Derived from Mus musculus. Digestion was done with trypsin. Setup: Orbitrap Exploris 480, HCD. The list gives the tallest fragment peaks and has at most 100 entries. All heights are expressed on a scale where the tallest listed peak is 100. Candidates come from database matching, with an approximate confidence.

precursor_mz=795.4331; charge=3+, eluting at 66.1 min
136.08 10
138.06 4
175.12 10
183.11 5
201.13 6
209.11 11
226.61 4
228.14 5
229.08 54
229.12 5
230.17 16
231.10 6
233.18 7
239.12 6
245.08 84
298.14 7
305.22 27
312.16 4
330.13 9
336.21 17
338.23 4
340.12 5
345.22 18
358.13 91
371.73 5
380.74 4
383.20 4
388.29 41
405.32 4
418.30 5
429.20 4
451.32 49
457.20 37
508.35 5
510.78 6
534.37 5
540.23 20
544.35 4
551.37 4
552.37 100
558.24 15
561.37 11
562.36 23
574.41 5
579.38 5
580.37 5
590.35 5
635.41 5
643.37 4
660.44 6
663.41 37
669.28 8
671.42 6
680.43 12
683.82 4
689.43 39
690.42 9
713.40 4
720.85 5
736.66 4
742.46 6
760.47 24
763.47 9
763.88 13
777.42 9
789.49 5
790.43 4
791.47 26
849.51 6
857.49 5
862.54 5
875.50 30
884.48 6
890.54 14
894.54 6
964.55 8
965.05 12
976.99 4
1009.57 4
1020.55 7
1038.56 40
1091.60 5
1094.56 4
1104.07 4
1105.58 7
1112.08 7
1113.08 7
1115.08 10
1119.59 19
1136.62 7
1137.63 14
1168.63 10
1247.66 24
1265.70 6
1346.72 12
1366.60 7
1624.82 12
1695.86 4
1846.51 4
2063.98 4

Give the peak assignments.
136.08 -> Imm-Y; 183.11 -> internal-VT-H2O; 201.13 -> internal-VT; 209.11 -> internal-AH; 228.14 -> internal-QV; 229.08 -> b2+; 229.12 -> internal-EV; 231.10 -> internal-TE; 239.12 -> internal-HT; 245.08 -> internal-DE; 305.22 -> whole tag; 330.13 -> a3+; 336.21 -> y3-H2O++; 340.12 -> b3-H2O+; 345.22 -> y3++; 358.13 -> b3+; 371.73 -> y4-H2O++; 380.74 -> y4++; 429.20 -> a4+; 451.32 -> y1+; 457.20 -> b4+; 510.78 -> y6-H2O++; 534.37 -> y2-H2O+; 540.23 -> b5-H2O+; 544.35 -> internal-EK(tmtpro)-H2O; 552.37 -> y2+; 558.24 -> b5+; 561.37 -> internal-K(tmtpro)Q; 562.36 -> internal-EK(tmtpro); 663.41 -> internal-TEK(tmtpro); 669.28 -> b6-H2O+; 671.42 -> y3-H2O+; 689.43 -> y3+; 690.42 -> internal-EK(tmtpro)Q; 742.46 -> y4-H2O+; 760.47 -> y4+; 789.49 -> internal-EK(tmtpro)QV; 791.47 -> internal-TEK(tmtpro)Q; 849.51 -> y9++; 857.49 -> y5-H2O+; 875.50 -> y5+; 964.55 -> y11++; 965.05 -> y11++ isotope; 1020.55 -> y6-H2O+; 1038.56 -> y6+; 1091.60 -> a7+; 1119.59 -> b7+; 1137.63 -> y7+; 1247.66 -> b8+; 1265.70 -> y8+; 1346.72 -> b9+; 1624.82 -> b11+; 1695.86 -> b12+

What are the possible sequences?
* (ac)-ADEVTEK(tmtpro)QVYDAHTK(tmtpro)	99%

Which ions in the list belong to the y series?
y1, y2, y3, y4, y5, y6, y7, y8, y9 and y11.

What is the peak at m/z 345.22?
m/z 345.22 is identified as y3++, representing the last 3 residues (HTK), charge 2+.

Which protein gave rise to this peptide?
Caveolin-1 (Cav1, P49817), residues 33 to 47.

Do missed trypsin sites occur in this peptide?
1 skipped, after K7.